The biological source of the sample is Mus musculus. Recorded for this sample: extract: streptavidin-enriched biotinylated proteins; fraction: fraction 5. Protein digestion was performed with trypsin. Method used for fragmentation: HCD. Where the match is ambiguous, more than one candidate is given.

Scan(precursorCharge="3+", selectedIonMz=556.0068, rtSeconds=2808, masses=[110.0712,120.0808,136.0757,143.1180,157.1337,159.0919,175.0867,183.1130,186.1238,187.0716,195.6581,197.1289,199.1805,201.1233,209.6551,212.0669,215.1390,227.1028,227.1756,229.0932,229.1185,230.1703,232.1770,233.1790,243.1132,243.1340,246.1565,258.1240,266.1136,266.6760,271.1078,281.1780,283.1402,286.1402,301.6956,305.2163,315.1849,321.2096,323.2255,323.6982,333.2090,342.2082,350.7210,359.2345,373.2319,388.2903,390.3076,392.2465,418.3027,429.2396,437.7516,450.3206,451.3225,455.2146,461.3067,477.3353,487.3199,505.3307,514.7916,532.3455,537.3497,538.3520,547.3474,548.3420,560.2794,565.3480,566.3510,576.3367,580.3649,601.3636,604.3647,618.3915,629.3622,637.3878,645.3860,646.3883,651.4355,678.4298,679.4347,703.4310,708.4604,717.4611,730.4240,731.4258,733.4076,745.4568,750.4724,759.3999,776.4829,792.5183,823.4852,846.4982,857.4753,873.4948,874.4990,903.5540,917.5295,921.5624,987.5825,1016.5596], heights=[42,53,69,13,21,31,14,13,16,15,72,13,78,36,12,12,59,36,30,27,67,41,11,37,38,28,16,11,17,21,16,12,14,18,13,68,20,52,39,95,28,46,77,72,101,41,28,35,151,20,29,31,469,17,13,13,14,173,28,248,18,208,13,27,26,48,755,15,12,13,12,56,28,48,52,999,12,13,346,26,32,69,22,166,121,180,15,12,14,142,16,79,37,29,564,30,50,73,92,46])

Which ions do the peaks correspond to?
451.3225 y1, 566.3510 y2, 679.4347 y3, 792.5183 y4, 921.5624 y5, 418.3027 b1, 532.3455 b2, 646.3883 b3, 745.4568 b4, 874.4990 b5, 987.5825 b6, 548.3420 y2-18, 903.5540 y5-18, 629.3622 b3-17, 857.4753 b5-17, 390.3076 a1, 618.3915 a3, 717.4611 a4, 199.1805 internal LL-28, 201.1233 internal VE-28, 215.1390 internal EL-28, 227.1756 internal LL, 229.0932 internal NN, 229.1185 internal VE, 243.1340 internal EL, 305.2163 intact tag

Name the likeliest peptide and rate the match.
- [TMTpro]-INNVELLDK[TMTpro] (99%)